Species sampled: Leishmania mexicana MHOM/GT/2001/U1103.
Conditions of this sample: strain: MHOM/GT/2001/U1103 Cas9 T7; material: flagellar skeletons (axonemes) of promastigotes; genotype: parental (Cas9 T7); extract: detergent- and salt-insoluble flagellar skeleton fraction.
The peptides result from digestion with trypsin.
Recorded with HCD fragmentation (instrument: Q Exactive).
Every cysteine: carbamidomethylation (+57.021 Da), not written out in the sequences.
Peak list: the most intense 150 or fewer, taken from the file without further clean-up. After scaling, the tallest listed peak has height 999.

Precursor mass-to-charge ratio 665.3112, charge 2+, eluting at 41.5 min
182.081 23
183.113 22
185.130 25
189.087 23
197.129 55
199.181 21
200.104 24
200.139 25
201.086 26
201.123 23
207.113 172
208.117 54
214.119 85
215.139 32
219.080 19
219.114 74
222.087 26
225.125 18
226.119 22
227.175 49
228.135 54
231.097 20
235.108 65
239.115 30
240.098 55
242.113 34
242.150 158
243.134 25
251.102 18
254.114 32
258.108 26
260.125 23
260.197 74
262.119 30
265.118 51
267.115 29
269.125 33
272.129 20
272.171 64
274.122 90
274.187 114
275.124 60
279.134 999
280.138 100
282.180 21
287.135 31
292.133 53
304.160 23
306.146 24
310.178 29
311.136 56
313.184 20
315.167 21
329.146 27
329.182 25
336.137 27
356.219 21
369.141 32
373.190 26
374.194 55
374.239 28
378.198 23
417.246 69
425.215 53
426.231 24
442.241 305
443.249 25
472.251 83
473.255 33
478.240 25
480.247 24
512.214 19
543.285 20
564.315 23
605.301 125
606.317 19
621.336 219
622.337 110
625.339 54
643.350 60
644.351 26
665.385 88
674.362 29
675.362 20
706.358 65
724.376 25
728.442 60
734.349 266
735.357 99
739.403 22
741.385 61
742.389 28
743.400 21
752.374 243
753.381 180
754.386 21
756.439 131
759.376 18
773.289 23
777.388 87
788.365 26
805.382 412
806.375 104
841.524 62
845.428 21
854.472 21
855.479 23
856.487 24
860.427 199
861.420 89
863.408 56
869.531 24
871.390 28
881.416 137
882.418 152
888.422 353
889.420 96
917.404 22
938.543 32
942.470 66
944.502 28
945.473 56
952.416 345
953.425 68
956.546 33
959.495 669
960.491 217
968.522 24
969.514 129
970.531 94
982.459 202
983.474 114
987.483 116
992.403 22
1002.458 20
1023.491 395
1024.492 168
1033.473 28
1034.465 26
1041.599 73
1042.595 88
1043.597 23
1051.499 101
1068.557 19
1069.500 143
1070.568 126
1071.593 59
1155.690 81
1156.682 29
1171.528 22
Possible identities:
- RVADYEAM(+15.99)VPY (prob. 0.95)
Mods: oxidation on M8; Elemental formula: C59H88N14O19S; Calculated monoisotopic mass: 1328.6071 Da; Mass error: +0.6 ppm; Matched intensity: 36%; Bonds covered: 7 of 10; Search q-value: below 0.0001; Source protein: Putative 60S ribosomal protein L21 (LMXM_16_0460, E9AQK4); Location: 149-159; Species: Leishmania mexicana; Measured neutral mass: 1328.608 Da; Stretches of unproven order: R1-D4
Matched peaks: 182.081 = y1, 279.134 = y2, 280.138 = y2 iso1, 378.198 = y3, 425.215 = b4-17, 442.241 = b4, 443.249 = b4 iso1, 605.301 = b5, 734.349 = b6, 735.357 = b6 iso1, 777.388 = a7, 788.365 = b7-17, 805.382 = b7, 888.422 = b8-64, 889.420 = b8-64 iso1, 952.416 = b8, 953.425 = b8 iso1, 987.483 = b9-64, 1023.491 = a9, 1024.492 = a9 iso1, 1033.473 = b9-18, 1051.499 = b9
Another precursor seems to contribute: TGTSTEMGFIER (2+, m/z 664.81): 260.125 = b3, 304.160 = y2, 417.246 = y3, 564.315 = y4, 621.336 = y5, 752.374 = y6, 881.416 = y7, 982.459 = y8, 1069.500 = y9